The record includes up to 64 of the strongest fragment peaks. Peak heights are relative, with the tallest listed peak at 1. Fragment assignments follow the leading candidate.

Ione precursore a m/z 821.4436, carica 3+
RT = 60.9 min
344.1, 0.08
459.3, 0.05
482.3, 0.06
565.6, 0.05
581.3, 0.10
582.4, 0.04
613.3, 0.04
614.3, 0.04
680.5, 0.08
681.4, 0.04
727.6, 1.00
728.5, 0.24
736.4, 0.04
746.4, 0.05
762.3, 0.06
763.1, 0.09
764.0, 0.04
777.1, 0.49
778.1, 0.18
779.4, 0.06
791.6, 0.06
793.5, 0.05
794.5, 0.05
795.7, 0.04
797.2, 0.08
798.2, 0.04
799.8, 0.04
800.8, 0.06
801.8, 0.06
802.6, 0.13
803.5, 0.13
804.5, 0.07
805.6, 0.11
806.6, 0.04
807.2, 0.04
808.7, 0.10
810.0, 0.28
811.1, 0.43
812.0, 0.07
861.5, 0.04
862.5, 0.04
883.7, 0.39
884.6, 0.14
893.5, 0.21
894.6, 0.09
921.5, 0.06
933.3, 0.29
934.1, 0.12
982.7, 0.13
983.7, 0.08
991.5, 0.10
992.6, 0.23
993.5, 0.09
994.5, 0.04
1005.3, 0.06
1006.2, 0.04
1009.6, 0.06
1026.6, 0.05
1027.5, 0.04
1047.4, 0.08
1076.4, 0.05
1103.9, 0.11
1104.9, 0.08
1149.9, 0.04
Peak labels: 921.5: y10 | 992.6: y11 +A | 727.6: y15^2 | 777.1: y16^2 +V | 883.7: y18^2 +NV | 933.3: y19^2 +V | 982.7: y20^2 +V | 1103.9: y22^2 +LE | 1009.6: b9 | 482.3: b4-NH3 | 581.3: b5-NH3 | 680.5: b6-NH3 | 793.5: b7-H2O | 893.5: b8-NH3 | 991.5: b9-H2O | 582.4: b5-NH3 M+1 | 681.4: b6-NH3 M+1 | 894.6: b8-NH3 M+1 | 993.5: y11 M+1
Best candidate: QQLEVVNVVPNLHAGGSGQVAAFK
Assignment confidence: high
Modifications: none
Formula: C109H176N32O33
Calculated monoisotopic mass: 2461.3078 Da
Precursor error: +0.5 ppm
Intensity explained: 49%
Bonds covered: 8 of 23
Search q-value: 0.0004
From protein: UPF0340 protein gbs0102 (gbs0102, Q8E7Q2)
Species: Streptococcus agalactiae
Order not fixed by the main ion series: L3-E4, N7-V8, P10-H13, G15-K24

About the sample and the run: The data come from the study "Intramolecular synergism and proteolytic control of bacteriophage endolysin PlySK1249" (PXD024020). The study's record names Streptococcus agalactiae FSL S3-026 and Streptococcus dysgalactiae subsp. equisimilis SK1249. Proteins were cut into peptides with trypsin. MS2 resolution: low (0.5 m/z tolerance).